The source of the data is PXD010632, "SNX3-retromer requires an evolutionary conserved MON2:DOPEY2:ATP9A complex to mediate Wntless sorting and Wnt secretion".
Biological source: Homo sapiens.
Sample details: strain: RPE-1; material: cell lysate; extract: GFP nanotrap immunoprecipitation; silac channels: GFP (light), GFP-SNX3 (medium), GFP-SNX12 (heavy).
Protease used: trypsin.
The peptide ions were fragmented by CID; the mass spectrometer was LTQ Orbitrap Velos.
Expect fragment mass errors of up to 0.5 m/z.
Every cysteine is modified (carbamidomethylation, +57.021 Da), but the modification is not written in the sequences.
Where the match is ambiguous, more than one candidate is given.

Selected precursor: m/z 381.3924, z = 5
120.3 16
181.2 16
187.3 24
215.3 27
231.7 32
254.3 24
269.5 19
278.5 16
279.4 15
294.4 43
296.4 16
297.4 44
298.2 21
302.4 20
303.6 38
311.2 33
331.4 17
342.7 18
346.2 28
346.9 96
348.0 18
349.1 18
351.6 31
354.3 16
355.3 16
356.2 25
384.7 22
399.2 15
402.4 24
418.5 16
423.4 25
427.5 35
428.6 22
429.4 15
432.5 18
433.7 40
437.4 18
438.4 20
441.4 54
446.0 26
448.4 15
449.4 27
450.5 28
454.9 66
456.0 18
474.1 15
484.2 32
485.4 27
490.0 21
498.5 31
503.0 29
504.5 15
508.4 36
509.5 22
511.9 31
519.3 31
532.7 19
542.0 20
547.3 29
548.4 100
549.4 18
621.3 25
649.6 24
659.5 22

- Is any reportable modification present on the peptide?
  Yes. Mods: a SILAC label on K12 and a heavy SILAC label on R15.

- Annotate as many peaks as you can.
  y1 +R[Label:13C(6)]: 181.2
y2 +I: 294.4
y3 +E: 423.4
y5++ +HK[Label:2H(4)]: 346.9
y7++ +SE: 454.9
y7+++: 303.6
y8++ +N: 511.9
b4: 484.2
b5 +H: 621.3
b5++: 311.2
b6++ +F: 384.7
b7++ +L: 441.4
b8++ +N: 498.5
b9++ +S: 542.0
Imm-F: 120.3

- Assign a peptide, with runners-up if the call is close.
  HCADHFLNSEHK[Label:2H(4)]EIR[Label:13C(6)]
Chance of being right: 99%

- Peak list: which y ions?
  y1, y2, y3, y5, y7 and y8.

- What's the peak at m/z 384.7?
  m/z 384.7 represents b6++, namely the first 6 residues (HCADHF), charge 2+.

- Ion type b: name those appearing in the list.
  b4, b5, b6, b7, b8 and b9.

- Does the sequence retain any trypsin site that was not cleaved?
  Zero.